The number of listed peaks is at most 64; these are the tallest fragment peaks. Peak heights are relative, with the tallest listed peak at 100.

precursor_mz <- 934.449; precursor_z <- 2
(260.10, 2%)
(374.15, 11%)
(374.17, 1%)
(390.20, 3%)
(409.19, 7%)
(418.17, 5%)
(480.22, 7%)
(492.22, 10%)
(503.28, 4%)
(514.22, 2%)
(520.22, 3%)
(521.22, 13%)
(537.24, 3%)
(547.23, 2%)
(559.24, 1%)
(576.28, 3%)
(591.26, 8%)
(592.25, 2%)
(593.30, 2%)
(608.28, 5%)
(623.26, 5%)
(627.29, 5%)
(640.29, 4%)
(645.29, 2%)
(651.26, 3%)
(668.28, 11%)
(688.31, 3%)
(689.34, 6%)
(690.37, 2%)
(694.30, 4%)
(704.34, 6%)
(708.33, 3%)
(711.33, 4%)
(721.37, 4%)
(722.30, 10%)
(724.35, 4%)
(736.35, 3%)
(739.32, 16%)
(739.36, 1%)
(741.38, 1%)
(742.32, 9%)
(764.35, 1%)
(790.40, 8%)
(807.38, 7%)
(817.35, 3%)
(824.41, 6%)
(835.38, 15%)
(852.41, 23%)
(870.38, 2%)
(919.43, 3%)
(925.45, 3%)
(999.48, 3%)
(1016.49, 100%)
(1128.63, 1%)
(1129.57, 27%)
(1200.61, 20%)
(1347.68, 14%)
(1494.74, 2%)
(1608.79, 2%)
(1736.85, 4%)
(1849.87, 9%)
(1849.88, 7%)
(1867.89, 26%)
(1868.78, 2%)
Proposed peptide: MQNFFALPETGEIDQK
Match confidence: very strong
PTMs: none
Elemental formula: C83H126N20O27S
Theoretical neutral mass: 1866.8822 Da
Cleavages seen: 12 of 15
From protein: 72 kDa type IV collagenase (LOC109047573, A0A9Q9YAJ0)
Residues: 77-92
What each peak is:
390.20 y3 +DQK
503.28 y4 +I
689.34 y6 +GE
790.40 y7 +T
919.43 y8 +E
1016.49 y9 +P
1129.57 y10 +L
1200.61 y11 +A
1347.68 y12 +F
1494.74 y13 +F
1608.79 y14 +N
1736.85 y15 +Q
260.10 b2 +MQ
374.15 b3 +N
521.22 b4 +F
668.28 b5 +F
739.32 b6 +A
852.41 b7 +L
739.36 y13-NH3^2
651.26 b5-NH3
722.30 b6-NH3
835.38 b7-NH3
640.29 a5
711.33 a6
824.41 a7
925.45 prec-H2O^2
1867.89 prec
409.19 NFF internal
480.22 NFFA internal
514.22 PETGE internal
627.29 PETGEI internal

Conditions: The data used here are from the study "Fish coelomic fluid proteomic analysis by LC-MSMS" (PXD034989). Protease: trypsin. Source instrument: timsTOF Pro.